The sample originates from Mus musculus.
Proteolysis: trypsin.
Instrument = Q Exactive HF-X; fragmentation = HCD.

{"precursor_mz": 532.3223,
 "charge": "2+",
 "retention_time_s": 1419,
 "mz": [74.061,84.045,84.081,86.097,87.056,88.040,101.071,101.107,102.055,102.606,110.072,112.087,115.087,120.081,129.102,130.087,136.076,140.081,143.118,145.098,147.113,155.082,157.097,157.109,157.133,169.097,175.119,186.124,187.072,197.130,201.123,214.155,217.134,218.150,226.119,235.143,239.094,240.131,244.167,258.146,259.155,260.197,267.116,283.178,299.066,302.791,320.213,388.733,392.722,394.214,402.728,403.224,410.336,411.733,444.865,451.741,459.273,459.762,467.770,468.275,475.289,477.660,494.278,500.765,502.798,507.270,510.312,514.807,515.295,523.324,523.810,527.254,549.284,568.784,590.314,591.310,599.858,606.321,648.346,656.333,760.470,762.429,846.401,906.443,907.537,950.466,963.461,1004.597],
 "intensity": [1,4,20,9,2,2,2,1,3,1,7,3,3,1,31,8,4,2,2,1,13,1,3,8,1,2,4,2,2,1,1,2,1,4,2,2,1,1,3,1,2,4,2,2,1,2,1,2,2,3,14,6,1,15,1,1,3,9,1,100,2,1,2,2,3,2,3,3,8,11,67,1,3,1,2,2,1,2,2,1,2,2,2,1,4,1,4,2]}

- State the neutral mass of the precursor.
  A neutral mass of 1062.630 Da follows from (m/z − 1.00728) × 2.

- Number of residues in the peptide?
  The peptide is 9 residues long.

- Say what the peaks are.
  147.113,y_1
260.197,y_2
760.470,y_7
907.537,y_8
549.284,b_5
648.346,b_6
402.728,b_7++
459.273,b_8++
129.102,y_1-H2O
130.087,y_1-NH3
394.214,b_7-NH3++
523.324,prec-H2O++
523.810,prec-NH3++
258.146,internal GTV
74.061,immonium T
84.081,immonium K-NH3
86.097,immonium L/I
101.107,immonium K
112.087,immonium R-NH3
120.081,immonium F

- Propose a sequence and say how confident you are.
  RFSGTVRLK
Chance of being right: 0.99
Next best: none found

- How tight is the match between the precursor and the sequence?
  Calculated m/z 532.3222 implies an error of +0.2 ppm.

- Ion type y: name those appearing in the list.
  y1, y2, y7 and y8.